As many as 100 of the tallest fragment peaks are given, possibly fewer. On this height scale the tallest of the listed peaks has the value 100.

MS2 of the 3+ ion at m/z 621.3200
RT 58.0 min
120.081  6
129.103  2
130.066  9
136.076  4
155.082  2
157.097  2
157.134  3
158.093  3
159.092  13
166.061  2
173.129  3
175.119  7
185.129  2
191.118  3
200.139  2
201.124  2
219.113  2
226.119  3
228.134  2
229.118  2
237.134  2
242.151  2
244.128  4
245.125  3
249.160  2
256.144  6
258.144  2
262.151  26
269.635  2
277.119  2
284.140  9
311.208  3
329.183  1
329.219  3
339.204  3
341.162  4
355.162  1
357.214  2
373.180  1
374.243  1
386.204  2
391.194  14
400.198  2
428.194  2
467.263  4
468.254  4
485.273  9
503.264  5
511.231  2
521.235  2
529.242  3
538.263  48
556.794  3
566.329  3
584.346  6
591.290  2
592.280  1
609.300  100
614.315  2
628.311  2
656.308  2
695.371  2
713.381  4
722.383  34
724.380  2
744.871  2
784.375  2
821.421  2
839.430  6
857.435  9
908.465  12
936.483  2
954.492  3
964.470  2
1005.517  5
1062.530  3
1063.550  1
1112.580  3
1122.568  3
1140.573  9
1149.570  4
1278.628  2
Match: VGSIQVESGPWLAFESR, probability 99%
PTMs: none | Elemental formula: C84H128N22O26 | Error: +0.6 ppm | Protein match: Beta-crystallin B3 (CRYBB3, P26998) | Residues: 56-72 | Organism: Homo sapiens
Marked peaks:
175.12: y1
262.15: y2
391.19: y3
538.26: y4
269.64: y4^2
609.30: y5
722.38: y6
908.47: y7
1005.52: y8
503.26: y8^2
1062.53: y9
1149.57: y10
157.10: b2
244.13: b3
357.21: b4
485.27: b5
584.35: b6
713.38: b7
857.44: b9
954.49: b10
1140.57: b11
158.09: y1-NH3
245.13: y2-NH3
373.18: y3-H2O
521.24: y4-NH3
591.29: y5-H2O
592.28: y5-NH3
226.12: b3-H2O
339.20: b4-H2O
467.26: b5-H2O
566.33: b6-H2O
695.37: b7-H2O
839.43: b9-H2O
936.48: b10-H2O
1122.57: b11-H2O
129.10: a2
329.22: a4
1112.58: a11
155.08: GP internal
157.13: LA-CO internal
173.13: SI-CO internal
185.13: LA internal
191.12: AF-CO internal
200.14: QV-CO internal
201.12: SI internal
219.11: AF internal
228.13: QV internal
229.12: VE internal
242.15: IQ internal
256.14: PW-CO internal
258.14: GSI internal
277.12: FE internal
284.14: PW internal
329.18: SIQ internal
341.16: GPW internal
386.20: GSIQ internal
428.19: SGPW internal
120.08: Imm-F
159.09: Imm-W

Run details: The sample was taken from Homo sapiens. Protease: trypsin. Fragmentation was done with HCD.